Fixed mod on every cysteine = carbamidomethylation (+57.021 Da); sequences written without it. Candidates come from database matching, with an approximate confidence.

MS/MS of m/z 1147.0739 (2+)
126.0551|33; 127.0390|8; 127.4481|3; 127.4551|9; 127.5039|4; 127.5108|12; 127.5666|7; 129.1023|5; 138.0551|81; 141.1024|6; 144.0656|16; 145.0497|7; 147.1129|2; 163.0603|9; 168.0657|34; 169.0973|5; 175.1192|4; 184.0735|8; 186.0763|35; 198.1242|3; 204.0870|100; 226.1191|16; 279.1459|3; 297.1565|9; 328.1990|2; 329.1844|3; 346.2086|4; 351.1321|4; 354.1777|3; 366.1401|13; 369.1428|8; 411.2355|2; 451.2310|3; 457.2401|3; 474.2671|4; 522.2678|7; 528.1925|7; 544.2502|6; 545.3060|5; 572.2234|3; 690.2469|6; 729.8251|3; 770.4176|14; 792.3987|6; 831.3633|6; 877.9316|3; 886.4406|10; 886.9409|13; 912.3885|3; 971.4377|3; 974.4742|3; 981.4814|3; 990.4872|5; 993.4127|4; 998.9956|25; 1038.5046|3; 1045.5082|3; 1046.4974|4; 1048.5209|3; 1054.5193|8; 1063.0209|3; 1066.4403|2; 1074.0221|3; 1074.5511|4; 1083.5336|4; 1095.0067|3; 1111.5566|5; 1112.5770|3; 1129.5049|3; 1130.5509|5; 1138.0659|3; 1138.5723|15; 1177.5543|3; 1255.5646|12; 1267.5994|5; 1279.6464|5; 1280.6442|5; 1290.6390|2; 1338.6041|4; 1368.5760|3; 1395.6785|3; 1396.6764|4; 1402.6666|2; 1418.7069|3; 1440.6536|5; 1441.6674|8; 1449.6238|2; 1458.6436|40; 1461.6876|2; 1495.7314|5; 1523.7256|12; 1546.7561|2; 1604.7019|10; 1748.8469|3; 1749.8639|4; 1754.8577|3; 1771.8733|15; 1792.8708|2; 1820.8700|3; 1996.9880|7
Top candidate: APQPQPQQQLEQQPQAQQAK with a sodium ion in place of a proton (+21.982 Da); the site is not settled
P(correct): 0.90
Alternatives: nothing close
Annotated peaks:
m/z 998.9956: y17++
m/z 1771.8733: y15+
m/z 770.4176: y7+
m/z 886.9409: y15++ M+1
m/z 1523.7256: b13+
m/z 886.4406: y15++
m/z 297.1565: b3+
m/z 1054.5193: y18-NH3++
m/z 1996.9880: y17+
m/z 522.2678: b5+
m/z 141.1024: a2+
m/z 1111.5566: y19++
m/z 545.3060: y5+
m/z 129.1023: y1-H2O+
m/z 1495.7314: a13+
m/z 1267.5994: b11+
m/z 990.4872: y17-NH3++
m/z 169.0973: b2+
m/z 1749.8639: b15+ M+1
m/z 346.2086: y3+
m/z 1396.6764: b12+ M+1
m/z 474.2671: y4+
m/z 354.1777: internal QPQ
m/z 1177.5543: y10+
m/z 1418.7069: y12+
m/z 1138.0659: precursor-H2O++
m/z 279.1459: b3-H2O+
m/z 451.2310: internal PQPQ
m/z 329.1844: y3-NH3+
m/z 457.2401: y4-NH3+
m/z 1395.6785: b12+
m/z 877.9316: y15-NH3++
m/z 1754.8577: y15-NH3+
m/z 1748.8469: b15+
m/z 1063.0209: y18++
m/z 147.1129: y1+
m/z 1290.6390: y11+
m/z 1546.7561: y13+
m/z 328.1990: y3-H2O+

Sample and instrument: Origin (species): Bombyx mori. Sample conditions: extract: HILIC glycopeptide enrichment, trypsin in-solution digest. Enzyme: trypsin. Mass spectrometer: Q Exactive HF. Fragmentation method: HCD.